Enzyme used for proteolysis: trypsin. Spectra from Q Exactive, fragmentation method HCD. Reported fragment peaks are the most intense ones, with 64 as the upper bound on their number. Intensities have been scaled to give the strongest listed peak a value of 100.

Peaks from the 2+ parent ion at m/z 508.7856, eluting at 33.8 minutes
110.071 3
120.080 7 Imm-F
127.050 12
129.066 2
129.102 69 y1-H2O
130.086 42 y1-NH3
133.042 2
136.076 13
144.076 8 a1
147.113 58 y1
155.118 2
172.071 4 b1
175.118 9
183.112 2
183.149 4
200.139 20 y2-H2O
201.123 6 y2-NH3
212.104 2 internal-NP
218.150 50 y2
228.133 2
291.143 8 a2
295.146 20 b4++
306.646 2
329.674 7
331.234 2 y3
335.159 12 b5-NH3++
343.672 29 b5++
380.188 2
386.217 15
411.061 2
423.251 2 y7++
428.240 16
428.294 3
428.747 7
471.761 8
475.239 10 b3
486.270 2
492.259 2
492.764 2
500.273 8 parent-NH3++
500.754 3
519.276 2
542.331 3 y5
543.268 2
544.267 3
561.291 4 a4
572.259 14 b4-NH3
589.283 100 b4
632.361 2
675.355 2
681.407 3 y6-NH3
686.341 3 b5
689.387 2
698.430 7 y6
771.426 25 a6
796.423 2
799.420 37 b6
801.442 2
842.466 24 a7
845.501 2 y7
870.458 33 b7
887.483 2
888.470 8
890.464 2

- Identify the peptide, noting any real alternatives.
  1. (cam)-NFRNPLAK, 90%

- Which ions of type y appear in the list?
  y1, y2, y3, y5, y6 and y7.